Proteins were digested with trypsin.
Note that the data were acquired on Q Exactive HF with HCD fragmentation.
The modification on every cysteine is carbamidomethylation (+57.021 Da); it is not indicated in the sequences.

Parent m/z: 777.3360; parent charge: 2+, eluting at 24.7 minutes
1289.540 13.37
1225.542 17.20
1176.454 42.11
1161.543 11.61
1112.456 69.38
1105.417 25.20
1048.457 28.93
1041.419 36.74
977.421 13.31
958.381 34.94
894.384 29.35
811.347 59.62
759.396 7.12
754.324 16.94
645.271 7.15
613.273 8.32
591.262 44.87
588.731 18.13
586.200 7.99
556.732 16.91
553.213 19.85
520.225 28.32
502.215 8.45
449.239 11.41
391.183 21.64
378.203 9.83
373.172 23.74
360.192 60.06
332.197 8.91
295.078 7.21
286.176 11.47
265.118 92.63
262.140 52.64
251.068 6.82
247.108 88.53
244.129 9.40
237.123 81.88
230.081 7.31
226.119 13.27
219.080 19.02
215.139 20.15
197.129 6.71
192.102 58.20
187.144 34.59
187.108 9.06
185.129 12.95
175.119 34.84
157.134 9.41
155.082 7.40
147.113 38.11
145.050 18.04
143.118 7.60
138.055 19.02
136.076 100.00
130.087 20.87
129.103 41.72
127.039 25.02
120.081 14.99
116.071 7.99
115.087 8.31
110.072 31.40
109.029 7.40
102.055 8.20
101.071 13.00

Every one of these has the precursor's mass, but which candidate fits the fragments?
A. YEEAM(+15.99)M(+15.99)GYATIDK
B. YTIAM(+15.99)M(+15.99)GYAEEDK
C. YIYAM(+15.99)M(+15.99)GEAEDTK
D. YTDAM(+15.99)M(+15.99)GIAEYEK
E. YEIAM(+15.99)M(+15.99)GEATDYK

B, YTIAM(+15.99)M(+15.99)GYAEEDK.

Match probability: 99%
What each peak is: 102.055 imm. E, 129.103 y1-H2O, 130.087 y1-NH3, 136.076 imm. Y, 147.113 y1, 157.134 IA-CO internal, 185.129 IA internal, 187.144 TI-CO internal, 197.129 TI-H2O internal, 215.139 TI internal, 219.080 AM(+15.99) internal, 237.123 a2, 244.129 y2-H2O, 247.108 b2-H2O, 262.140 y2, 265.118 b2, 286.176 TIA internal, 295.078 M(+15.99)M(+15.99) internal, 360.192 b3-H2O, 373.172 y3-H2O, 378.203 b3, 391.183 y3, 449.239 b4, 502.215 y4-H2O, 520.225 y4, 553.213 y9 2+, 556.732 y10-CH4SO 2+, 588.731 y10 2+, 591.262 y5, 613.273 y11-CH4SO 2+, 645.271 y11 2+, 754.324 y6, 811.347 y7, 894.384 y8-CH4SO, 958.381 y8, 1041.419 y9-CH4SO, 1105.417 y9, 1112.456 y10-CH4SO, 1176.454 y10, 1225.542 y11-CH4SO, 1289.540 y11